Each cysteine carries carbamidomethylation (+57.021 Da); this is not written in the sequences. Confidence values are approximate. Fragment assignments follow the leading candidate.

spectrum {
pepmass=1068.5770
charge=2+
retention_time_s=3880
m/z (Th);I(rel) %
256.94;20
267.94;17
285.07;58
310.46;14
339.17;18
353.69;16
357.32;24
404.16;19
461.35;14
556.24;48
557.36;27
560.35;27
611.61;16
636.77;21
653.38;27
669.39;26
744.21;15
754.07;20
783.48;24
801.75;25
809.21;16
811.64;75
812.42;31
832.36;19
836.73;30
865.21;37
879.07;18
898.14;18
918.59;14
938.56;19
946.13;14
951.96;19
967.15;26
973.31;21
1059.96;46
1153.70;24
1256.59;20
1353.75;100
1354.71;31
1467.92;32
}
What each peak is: 404.16 = y4; 461.35 = y5 +G; 560.35 = y6 +V; 744.21 = y8 +LA; 1256.59 = y13; 1353.75 = y14 +P; 1467.92 = y15 +N; 285.07 = b2 +HF; 556.24 = b5 +TAV; 669.39 = b6 +I; 783.48 = b7 +N; 1059.96 = parent-H2O²⁺; 1354.71 = y14 13C
Rank 1: HFTAVINPPQSSILAVGAGEK
Est. probability: 0.90
Modified residues: none; Intensity explained: 42%; Backbone bonds with an ion: 9 of 20; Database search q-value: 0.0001; Residues the ladder does not order: H1-F2, T3-V5, P9-I13, L14-A15, A18-K21

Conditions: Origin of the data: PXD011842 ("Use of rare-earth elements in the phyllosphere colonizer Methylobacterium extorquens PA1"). Derived from Methylorubrum extorquens PA1. Cleaved with trypsin. Tandem mass spectra were obtained on Orbitrap Fusion by means of HCD fragmentation. MS2 resolution: low (0.5 m/z tolerance).